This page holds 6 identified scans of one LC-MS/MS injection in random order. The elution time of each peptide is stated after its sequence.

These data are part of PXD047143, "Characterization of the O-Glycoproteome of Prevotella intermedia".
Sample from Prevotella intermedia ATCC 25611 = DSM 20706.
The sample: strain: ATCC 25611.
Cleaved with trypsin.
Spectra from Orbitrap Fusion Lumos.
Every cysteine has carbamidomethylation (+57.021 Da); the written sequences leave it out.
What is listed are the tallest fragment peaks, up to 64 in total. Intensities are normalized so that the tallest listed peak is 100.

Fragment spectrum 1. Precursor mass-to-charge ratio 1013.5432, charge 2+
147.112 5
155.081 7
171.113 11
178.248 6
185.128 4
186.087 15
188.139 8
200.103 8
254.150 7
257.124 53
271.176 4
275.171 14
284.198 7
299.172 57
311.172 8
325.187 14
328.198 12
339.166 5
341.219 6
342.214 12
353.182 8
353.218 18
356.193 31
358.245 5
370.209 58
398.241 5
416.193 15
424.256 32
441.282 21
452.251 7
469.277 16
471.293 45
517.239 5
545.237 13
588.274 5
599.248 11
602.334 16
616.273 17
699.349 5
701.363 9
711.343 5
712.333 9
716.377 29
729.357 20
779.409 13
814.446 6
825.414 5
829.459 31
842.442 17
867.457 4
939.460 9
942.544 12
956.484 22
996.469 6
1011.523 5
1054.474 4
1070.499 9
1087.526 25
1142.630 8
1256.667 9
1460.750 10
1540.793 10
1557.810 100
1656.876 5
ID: IGQAVPGFNEALLNMPVGAK (confidence 0.99)
What each peak is:
147.112 5 y1
155.081 7 internal-PG
171.113 11 b2
178.248 6 unassigned
185.128 4 internal-AL
186.087 15 internal-GQ
188.139 8 unassigned
200.103 8 internal-QA
254.150 7 internal-VPG
257.124 53 internal-GQA
271.176 4 a3
275.171 14 y3
284.198 7 unassigned
299.172 57 b3
311.172 8 unassigned
325.187 14 internal-AVPG
328.198 12 unassigned
339.166 5 unassigned
341.219 6 internal-LLN
342.214 12 a4
353.182 8 b4-NH3
353.218 18 unassigned
356.193 31 internal-GQAV
358.245 5 unassigned
370.209 58 b4
398.241 5 unassigned
416.193 15 internal-PGFN
424.256 32 unassigned
441.282 21 a5
452.251 7 b5-NH3
469.277 16 b5
471.293 45 y5
517.239 5 unassigned
545.237 13 internal-PGFNE
588.274 5 unassigned
599.248 11 unassigned
602.334 16 y6
616.273 17 internal-PGFNEA
699.349 5 y7-NH3
701.363 9 unassigned
711.343 5 unassigned
712.333 9 unassigned
716.377 29 y7
729.357 20 unassigned
779.409 13 y15++
814.446 6 unassigned
825.414 5 unassigned
829.459 31 y8
842.442 17 unassigned
867.457 4 unassigned
939.460 9 unassigned
942.544 12 y9
956.484 22 unassigned
996.469 6 b10-NH3
1011.523 5 unassigned
1054.474 4 unassigned
1070.499 9 unassigned
1087.526 25 unassigned
1142.630 8 y11
1256.667 9 y12
1460.750 10 y14
1540.793 10 y15-NH3
1557.810 100 y15
1656.876 5 y16
Retention time: 48.9 min

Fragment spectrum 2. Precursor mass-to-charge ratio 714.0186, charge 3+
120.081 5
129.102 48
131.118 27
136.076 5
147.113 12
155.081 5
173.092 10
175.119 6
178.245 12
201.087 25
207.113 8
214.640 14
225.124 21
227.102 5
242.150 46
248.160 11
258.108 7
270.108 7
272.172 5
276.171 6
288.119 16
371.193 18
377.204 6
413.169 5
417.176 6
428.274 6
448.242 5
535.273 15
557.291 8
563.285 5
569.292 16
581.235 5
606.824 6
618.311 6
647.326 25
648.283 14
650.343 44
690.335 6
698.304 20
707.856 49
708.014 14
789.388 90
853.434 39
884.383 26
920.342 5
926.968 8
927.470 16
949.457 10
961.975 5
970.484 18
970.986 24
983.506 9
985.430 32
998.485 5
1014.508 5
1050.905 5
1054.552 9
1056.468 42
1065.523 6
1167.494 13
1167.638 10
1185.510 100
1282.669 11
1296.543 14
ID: AESFKYN[Deamidated]SVVSGAQQDRPR (confidence 0.99)
What each peak is:
120.081 5 immonium F
129.102 48 unassigned
131.118 27 unassigned
136.076 5 immonium Y
147.113 12 unassigned
155.081 5 unassigned
173.092 10 a2
175.119 6 y1
178.245 12 unassigned
201.087 25 b2
207.113 8 unassigned
214.640 14 y3++
225.124 21 unassigned
227.102 5 unassigned
242.150 46 unassigned
248.160 11 unassigned
258.108 7 unassigned
270.108 7 b3-H2O
272.172 5 y2
276.171 6 unassigned
288.119 16 b3
371.193 18 unassigned
377.204 6 unassigned
413.169 5 unassigned
417.176 6 b4-H2O
428.274 6 y3
448.242 5 unassigned
535.273 15 unassigned
557.291 8 y10++
563.285 5 b5
569.292 16 unassigned
581.235 5 unassigned
606.824 6 y11++
618.311 6 y16+++
647.326 25 y17+++
648.283 14 unassigned
650.343 44 y12++
690.335 6 y18+++
698.304 20 unassigned
707.856 49 y13++
708.014 14 precursor-H2O+++
789.388 90 y14++
853.434 39 y15++
884.383 26 unassigned
920.342 5 unassigned
926.968 8 y16++
927.470 16 y8
949.457 10 unassigned
961.975 5 y17-NH3++
970.484 18 y17++
970.986 24 y17++ M+1
983.506 9 unassigned
985.430 32 unassigned
998.485 5 unassigned
1014.508 5 y9
1050.905 5 unassigned
1054.552 9 unassigned
1056.468 42 unassigned
1065.523 6 unassigned
1167.494 13 unassigned
1167.638 10 unassigned
1185.510 100 unassigned
1282.669 11 unassigned
1296.543 14 unassigned
Retention time: 26.9 min

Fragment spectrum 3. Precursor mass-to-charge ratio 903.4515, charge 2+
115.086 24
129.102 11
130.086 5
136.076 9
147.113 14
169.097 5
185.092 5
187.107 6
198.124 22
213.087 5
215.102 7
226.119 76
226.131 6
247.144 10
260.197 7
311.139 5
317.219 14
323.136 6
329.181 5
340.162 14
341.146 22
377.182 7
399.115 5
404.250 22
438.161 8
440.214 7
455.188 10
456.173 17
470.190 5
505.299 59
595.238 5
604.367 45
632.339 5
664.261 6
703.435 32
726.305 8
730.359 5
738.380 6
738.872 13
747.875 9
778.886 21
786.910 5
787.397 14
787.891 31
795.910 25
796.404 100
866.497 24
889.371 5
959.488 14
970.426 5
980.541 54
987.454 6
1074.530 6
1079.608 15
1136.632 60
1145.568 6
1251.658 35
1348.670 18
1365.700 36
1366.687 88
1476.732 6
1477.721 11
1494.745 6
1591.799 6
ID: VDPQN[Deamidated]DGVNYVVTSGLK (confidence 0.95)
What each peak is:
115.086 24 unassigned
129.102 11 y1-H2O
130.086 5 y1-NH3
136.076 9 immonium Y
147.113 14 y1
169.097 5 unassigned
185.092 5 internal-DP-CO
187.107 6 a2
198.124 22 internal-PQ-CO
213.087 5 internal-DP
215.102 7 b2
226.119 76 internal-PQ
226.131 6 unassigned
247.144 10 unassigned
260.197 7 y2
311.139 5 unassigned
317.219 14 y3
323.136 6 unassigned
329.181 5 unassigned
340.162 14 unassigned
341.146 22 internal-DPQ
377.182 7 internal-VNY
399.115 5 unassigned
404.250 22 y4
438.161 8 unassigned
440.214 7 b4
455.188 10 unassigned
456.173 17 internal-DPQN[Deamidated]
470.190 5 unassigned
505.299 59 y5
595.238 5 unassigned
604.367 45 y6
632.339 5 unassigned
664.261 6 unassigned
703.435 32 y7
726.305 8 unassigned
730.359 5 unassigned
738.380 6 unassigned
738.872 13 y14-H2O++
747.875 9 y14++
778.886 21 unassigned
786.910 5 unassigned
787.397 14 y15-H2O++
787.891 31 y15-NH3++
795.910 25 unassigned
796.404 100 y15++
866.497 24 y8
889.371 5 unassigned
959.488 14 unassigned
970.426 5 unassigned
980.541 54 y9
987.454 6 unassigned
1074.530 6 unassigned
1079.608 15 y10
1136.632 60 y11
1145.568 6 unassigned
1251.658 35 y12
1348.670 18 y13-H2O
1365.700 36 unassigned
1366.687 88 y13
1476.732 6 y14-H2O
1477.721 11 y14-NH3
1494.745 6 y14
1591.799 6 y15
Retention time: 39.9 min

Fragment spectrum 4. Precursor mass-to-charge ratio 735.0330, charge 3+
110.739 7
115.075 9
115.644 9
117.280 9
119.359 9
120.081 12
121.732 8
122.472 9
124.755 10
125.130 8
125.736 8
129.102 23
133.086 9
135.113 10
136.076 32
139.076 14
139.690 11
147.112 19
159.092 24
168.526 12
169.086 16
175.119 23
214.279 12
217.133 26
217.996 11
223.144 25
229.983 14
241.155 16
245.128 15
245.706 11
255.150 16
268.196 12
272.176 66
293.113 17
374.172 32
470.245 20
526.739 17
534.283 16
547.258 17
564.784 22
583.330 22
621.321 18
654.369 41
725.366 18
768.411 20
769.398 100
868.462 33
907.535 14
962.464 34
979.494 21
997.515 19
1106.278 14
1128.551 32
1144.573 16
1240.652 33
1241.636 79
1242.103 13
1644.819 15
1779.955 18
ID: WLEQYEIPFEVN[Deamidated]ALSAHR (confidence 0.98)
What each peak is:
110.739 7 unassigned
115.075 9 unassigned
115.644 9 unassigned
117.280 9 unassigned
119.359 9 unassigned
120.081 12 immonium F
121.732 8 unassigned
122.472 9 unassigned
124.755 10 unassigned
125.130 8 unassigned
125.736 8 unassigned
129.102 23 unassigned
133.086 9 unassigned
135.113 10 unassigned
136.076 32 immonium Y
139.076 14 unassigned
139.690 11 unassigned
147.112 19 unassigned
159.092 24 immonium W
168.526 12 unassigned
169.086 16 unassigned
175.119 23 y1
214.279 12 unassigned
217.133 26 internal-PF-CO
217.996 11 unassigned
223.144 25 unassigned
229.983 14 unassigned
241.155 16 unassigned
245.128 15 internal-PF
245.706 11 unassigned
255.150 16 unassigned
268.196 12 unassigned
272.176 66 a2
293.113 17 internal-YE
374.172 32 internal-PFE
470.245 20 y4
526.739 17 unassigned
534.283 16 unassigned
547.258 17 unassigned
564.784 22 unassigned
583.330 22 y5
621.321 18 y11++
654.369 41 y6
725.366 18 unassigned
768.411 20 unassigned
769.398 100 y7
868.462 33 y8
907.535 14 unassigned
962.464 34 b7
979.494 21 y9-H2O
997.515 19 y9
1106.278 14 unassigned
1128.551 32 unassigned
1144.573 16 y10
1240.652 33 unassigned
1241.636 79 y11
1242.103 13 unassigned
1644.819 15 unassigned
1779.955 18 unassigned
Retention time: 49.8 min

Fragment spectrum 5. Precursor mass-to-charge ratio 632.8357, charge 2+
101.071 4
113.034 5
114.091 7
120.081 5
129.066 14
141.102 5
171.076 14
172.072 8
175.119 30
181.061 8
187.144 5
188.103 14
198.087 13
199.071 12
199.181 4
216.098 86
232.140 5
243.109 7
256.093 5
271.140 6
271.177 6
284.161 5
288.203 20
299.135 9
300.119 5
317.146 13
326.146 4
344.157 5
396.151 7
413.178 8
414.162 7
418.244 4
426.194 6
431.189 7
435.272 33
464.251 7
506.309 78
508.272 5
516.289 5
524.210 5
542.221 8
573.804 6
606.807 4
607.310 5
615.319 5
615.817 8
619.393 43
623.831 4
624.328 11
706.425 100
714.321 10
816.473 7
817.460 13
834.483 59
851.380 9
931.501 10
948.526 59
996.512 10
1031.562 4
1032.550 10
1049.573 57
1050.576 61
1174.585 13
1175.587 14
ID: TNTNQSIAFLR (confidence 0.99)
What each peak is:
101.071 4 immonium Q
113.034 5 unassigned
114.091 7 unassigned
120.081 5 immonium F
129.066 14 unassigned
141.102 5 unassigned
171.076 14 unassigned
172.072 8 unassigned
175.119 30 y1
181.061 8 unassigned
187.144 5 unassigned
188.103 14 a2
198.087 13 b2-H2O
199.071 12 b2-NH3
199.181 4 unassigned
216.098 86 b2
232.140 5 unassigned
243.109 7 internal-NQ
256.093 5 unassigned
271.140 6 unassigned
271.177 6 y2-NH3
284.161 5 unassigned
288.203 20 y2
299.135 9 b3-H2O
300.119 5 b3-NH3
317.146 13 b3
326.146 4 internal-TNQ-H2O
344.157 5 internal-TNQ
396.151 7 unassigned
413.178 8 b4-H2O
414.162 7 b4-NH3
418.244 4 y3-NH3
426.194 6 unassigned
431.189 7 b4
435.272 33 y3
464.251 7 unassigned
506.309 78 y4
508.272 5 unassigned
516.289 5 y9-H2O++
524.210 5 unassigned
542.221 8 b5-NH3
573.804 6 y10-NH3++
606.807 4 unassigned
607.310 5 unassigned
615.319 5 unassigned
615.817 8 unassigned
619.393 43 y5
623.831 4 precursor-H2O++
624.328 11 precursor-NH3++
706.425 100 y6
714.321 10 unassigned
816.473 7 y7-H2O
817.460 13 y7-NH3
834.483 59 y7
851.380 9 unassigned
931.501 10 y8-NH3
948.526 59 y8
996.512 10 unassigned
1031.562 4 y9-H2O
1032.550 10 y9-NH3
1049.573 57 y9
1050.576 61 y9 M+1
1174.585 13 unassigned
1175.587 14 unassigned
Retention time: 33.1 min

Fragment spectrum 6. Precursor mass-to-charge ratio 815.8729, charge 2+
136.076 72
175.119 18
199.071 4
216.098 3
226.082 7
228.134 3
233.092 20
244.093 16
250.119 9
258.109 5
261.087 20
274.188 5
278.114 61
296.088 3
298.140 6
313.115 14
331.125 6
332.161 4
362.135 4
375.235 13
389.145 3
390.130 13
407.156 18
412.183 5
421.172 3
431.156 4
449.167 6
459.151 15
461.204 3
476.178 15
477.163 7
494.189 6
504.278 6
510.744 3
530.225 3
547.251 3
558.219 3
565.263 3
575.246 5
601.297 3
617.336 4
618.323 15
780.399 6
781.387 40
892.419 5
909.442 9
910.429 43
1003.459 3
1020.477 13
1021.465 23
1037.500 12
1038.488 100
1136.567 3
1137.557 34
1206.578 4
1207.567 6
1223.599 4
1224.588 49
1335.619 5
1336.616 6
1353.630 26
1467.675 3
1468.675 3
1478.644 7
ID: YNESVQEYNQ[Deamidated]TVR (confidence 0.95)
What each peak is:
136.076 72 immonium Y
175.119 18 y1
199.071 4 unassigned
216.098 3 internal-NE-CO
226.082 7 internal-NE-H2O
228.134 3 internal-VQ
233.092 20 unassigned
244.093 16 internal-NE
250.119 9 a2
258.109 5 internal-QE
261.087 20 b2-NH3
274.188 5 y2
278.114 61 b2
296.088 3 unassigned
298.140 6 unassigned
313.115 14 internal-NES-H2O
331.125 6 internal-NES
332.161 4 unassigned
362.135 4 unassigned
375.235 13 y3
389.145 3 b3-H2O
390.130 13 b3-NH3
407.156 18 b3
412.183 5 unassigned
421.172 3 internal-QEY
431.156 4 unassigned
449.167 6 unassigned
459.151 15 unassigned
461.204 3 unassigned
476.178 15 b4-H2O
477.163 7 b4-NH3
494.189 6 b4
504.278 6 y4
510.744 3 y8-H2O++
530.225 3 unassigned
547.251 3 unassigned
558.219 3 unassigned
565.263 3 unassigned
575.246 5 b5-H2O
601.297 3 y5-NH3
617.336 4 unassigned
618.323 15 y5
780.399 6 unassigned
781.387 40 y6
892.419 5 y7-H2O
909.442 9 unassigned
910.429 43 y7
1003.459 3 unassigned
1020.477 13 y8-H2O
1021.465 23 y8-NH3
1037.500 12 unassigned
1038.488 100 y8
1136.567 3 unassigned
1137.557 34 y9
1206.578 4 y10-H2O
1207.567 6 y10-NH3
1223.599 4 unassigned
1224.588 49 y10
1335.619 5 y11-H2O
1336.616 6 y11-H2O M+1
1353.630 26 y11
1467.675 3 y12
1468.675 3 y12 M+1
1478.644 7 unassigned
Retention time: 27.0 min